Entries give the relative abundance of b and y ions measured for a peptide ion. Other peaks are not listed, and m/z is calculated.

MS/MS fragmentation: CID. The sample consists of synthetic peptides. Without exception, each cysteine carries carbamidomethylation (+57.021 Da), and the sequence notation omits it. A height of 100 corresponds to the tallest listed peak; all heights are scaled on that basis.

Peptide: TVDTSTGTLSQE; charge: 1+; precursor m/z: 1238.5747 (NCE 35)
577.283	5	y5
605.278	4	b6
634.304	23	y6
662.299	5	b7
735.352	39	y7
763.347	23	b8
822.384	100	y8
876.431	74	b9
923.432	32	y9
963.463	37	b10
1038.459	58	y10
1091.521	79	b11

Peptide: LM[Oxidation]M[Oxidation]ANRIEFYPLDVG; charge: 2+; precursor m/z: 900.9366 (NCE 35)
500.271	47	y5
569.773	1	b9++
651.305	7	b10++
663.335	25	y6
697.359	1	y12++
699.831	6	b11++
749.343	4	b6
756.373	15	b12++
770.877	1	y13++
810.403	7	y7
813.886	52	b13++
844.395	2	y14++
862.427	8	b7
863.421	51	b14++
939.446	2	y8
991.470	16	b8
1138.538	38	b9
1208.631	1	y10
1301.602	100	b10

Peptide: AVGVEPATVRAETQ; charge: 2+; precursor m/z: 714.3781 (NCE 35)
228.134	2	b3
248.124	3	y2
327.203	6	b4
438.233	3	y8++
448.204	1	y4
456.245	20	b5
486.759	8	y9++
551.280	5	y10++
600.815	2	y11++
604.305	13	y5
624.335	3	b7
629.325	16	y12++
641.344	7	b13++
678.859	2	y13++
703.373	5	y6
725.383	2	b8
804.421	6	y7
824.451	6	b9
875.458	3	y8
972.511	100	y9
980.552	3	b10
1051.589	2	b11
1101.553	32	y10
1180.632	11	b12
1257.643	3	y12
1281.680	7	b13

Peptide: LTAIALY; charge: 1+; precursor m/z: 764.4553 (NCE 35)
286.176	2	b3
295.165	1	y2
366.202	1	y3
399.260	6	b4
470.297	48	b5
479.286	3	y4
550.324	3	y5
583.381	100	b6
651.371	1	y6

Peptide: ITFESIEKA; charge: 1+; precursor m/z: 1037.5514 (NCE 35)
347.193	20	y3
362.207	23	b3
460.277	39	y4
491.250	44	b4
547.309	89	y5
578.282	49	b5
676.351	25	y6
691.366	43	b6
820.409	100	b7
823.420	41	y7
924.467	10	y8
948.504	85	b8